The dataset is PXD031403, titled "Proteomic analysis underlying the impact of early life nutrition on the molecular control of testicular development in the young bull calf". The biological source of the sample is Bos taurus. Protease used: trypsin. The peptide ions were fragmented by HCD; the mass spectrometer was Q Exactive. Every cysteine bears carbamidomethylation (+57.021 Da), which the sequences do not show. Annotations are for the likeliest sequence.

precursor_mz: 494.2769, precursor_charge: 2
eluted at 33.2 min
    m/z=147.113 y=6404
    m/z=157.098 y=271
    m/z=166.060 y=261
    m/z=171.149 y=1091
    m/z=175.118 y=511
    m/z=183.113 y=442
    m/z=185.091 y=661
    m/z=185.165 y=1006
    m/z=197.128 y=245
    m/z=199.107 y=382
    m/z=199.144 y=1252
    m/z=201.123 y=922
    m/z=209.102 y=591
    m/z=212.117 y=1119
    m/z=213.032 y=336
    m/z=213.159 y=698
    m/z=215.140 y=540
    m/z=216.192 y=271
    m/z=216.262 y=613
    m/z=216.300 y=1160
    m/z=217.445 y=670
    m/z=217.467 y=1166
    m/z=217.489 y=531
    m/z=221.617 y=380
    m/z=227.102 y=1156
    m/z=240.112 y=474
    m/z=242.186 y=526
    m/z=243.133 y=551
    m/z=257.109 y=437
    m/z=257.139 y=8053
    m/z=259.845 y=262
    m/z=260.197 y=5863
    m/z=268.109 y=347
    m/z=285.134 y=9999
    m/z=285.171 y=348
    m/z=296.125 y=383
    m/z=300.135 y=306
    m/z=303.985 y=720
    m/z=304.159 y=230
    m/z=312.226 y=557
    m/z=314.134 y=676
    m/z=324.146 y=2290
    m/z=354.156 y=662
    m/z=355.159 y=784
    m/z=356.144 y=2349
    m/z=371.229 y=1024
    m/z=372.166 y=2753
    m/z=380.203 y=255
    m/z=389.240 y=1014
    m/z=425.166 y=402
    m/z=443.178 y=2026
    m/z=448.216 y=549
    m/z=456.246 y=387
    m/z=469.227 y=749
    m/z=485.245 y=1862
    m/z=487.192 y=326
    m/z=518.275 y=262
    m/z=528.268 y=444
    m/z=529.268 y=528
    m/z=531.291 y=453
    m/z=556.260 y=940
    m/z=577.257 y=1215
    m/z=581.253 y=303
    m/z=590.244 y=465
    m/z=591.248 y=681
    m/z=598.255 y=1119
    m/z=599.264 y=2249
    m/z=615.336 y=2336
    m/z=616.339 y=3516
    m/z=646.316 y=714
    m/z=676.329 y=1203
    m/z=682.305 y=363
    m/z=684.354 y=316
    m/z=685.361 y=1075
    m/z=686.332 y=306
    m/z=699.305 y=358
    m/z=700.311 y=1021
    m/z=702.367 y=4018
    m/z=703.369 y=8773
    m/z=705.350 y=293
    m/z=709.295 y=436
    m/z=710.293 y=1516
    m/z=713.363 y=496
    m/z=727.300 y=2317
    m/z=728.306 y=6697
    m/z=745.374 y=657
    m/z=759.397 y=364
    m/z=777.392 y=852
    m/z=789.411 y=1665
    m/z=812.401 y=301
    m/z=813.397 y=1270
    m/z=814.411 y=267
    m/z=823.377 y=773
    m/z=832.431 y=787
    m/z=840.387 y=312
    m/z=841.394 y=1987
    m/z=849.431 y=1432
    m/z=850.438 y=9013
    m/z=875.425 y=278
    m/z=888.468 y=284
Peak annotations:
171.149: a2
175.118: y1
199.144: b2
304.159: y2
312.226: b3
448.216: y4
577.257: y5
676.329: y6
789.411: y7
888.468: y8
Peptide matches:
- VVLVEGSER (0.90)
PTMs: none
Calculated monoisotopic mass: 986.5397 Da
Bonds covered: 7 of 8
Organism: Bos taurus
Neutral mass: 986.539 Da
Apparently also in the isolation window: HFSPEELK [z=2] - y1 147.113, y2 260.197, b2 285.134, b3 372.166, y3 389.240, y5 615.336, y6 702.367, b6 727.300, b7 840.387, y7 849.431